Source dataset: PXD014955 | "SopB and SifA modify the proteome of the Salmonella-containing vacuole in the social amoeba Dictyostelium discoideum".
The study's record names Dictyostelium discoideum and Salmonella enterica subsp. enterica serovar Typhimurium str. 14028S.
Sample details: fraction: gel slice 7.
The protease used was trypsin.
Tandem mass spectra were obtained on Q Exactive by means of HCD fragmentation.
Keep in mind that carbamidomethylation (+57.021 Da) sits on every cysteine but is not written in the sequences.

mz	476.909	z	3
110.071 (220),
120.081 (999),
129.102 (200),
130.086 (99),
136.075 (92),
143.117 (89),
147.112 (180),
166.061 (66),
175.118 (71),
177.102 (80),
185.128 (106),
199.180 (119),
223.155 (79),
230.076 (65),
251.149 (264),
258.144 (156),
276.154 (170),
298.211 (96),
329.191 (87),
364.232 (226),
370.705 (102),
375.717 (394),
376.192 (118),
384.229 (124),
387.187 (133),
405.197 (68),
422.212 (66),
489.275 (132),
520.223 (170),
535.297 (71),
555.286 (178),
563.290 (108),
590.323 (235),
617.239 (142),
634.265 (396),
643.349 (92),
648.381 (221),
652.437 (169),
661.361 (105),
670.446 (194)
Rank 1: IIHLNGFNDEEK, secure, 99%
Elemental formula: C63H97N17O21; Monoisotopic mass: 1427.7045 Da; Cleavages seen: 7 of 11; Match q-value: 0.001; Organism: Dictyostelium discoideum; Neutral mass: 1427.705 Da
Fragment ions: [(110.07, "H immonium"), (120.08, "F immonium"), (129.10, "y1-18"), (130.09, "y1-17"), (147.11, "y1"), (199.18, "a2"), (223.16, "internal IH-28"), (230.08, "internal ND"), (251.15, "internal IH"), (258.14, "y2-18"), (276.15, "y2"), (364.23, "b3"), (387.19, "y3-18"), (405.20, "y3"), (422.21, "internal HLNG"), (520.22, "y4"), (617.24, "y5-17"), (634.27, "y5"), (648.38, "b6")]